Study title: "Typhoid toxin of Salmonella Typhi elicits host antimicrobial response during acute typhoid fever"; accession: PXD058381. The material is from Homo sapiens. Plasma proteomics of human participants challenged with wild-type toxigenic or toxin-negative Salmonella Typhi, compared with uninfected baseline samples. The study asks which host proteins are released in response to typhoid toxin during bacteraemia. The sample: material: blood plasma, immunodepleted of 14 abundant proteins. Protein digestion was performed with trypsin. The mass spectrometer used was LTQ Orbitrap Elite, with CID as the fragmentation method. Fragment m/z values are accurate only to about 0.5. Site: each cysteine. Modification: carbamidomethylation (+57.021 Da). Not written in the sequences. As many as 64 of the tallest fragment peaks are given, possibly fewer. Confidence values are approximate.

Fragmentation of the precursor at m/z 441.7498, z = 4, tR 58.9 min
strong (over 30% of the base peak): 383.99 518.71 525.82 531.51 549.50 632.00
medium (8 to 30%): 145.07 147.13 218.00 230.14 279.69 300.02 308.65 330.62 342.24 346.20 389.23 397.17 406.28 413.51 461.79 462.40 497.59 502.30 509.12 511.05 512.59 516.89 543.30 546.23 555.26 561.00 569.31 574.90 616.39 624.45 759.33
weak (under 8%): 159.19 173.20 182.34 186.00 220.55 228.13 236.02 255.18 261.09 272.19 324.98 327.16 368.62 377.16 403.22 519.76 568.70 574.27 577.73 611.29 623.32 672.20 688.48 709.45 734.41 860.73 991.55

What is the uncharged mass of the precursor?
By the relation M = (m/z − 1.00728) × 4, M is 1762.970 Da.

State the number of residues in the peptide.
A total of 15 residues.

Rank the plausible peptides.
TAVDHIREILNINQK [near certain, 99%]

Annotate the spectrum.
145.07: a2+ | 147.13: y1+ | 173.20: b2+ | 272.19: b3+ | 308.65: y5++ or b8+++ | 346.20: b9+++ | 383.99: b10+++ | 389.23: y3+ | 397.17: b7++ | 461.79: b8++ | 497.59: b13+++ | 502.30: y4+ | 518.71: b9++ | 531.51: y13+++ | 555.26: y14+++ or y9-H2O++ | 574.90: b10++ | 616.39: y5+ | 632.00: b11++ | 688.48: b12++

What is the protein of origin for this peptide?
Complement C2 (C2, P06681), residues 387 to 401.

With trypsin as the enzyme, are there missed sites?
1 missed, following R7.

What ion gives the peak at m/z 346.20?
It is b9+++ at m/z 346.20: the first 9 residues (TAVDHIREI), charge 3+.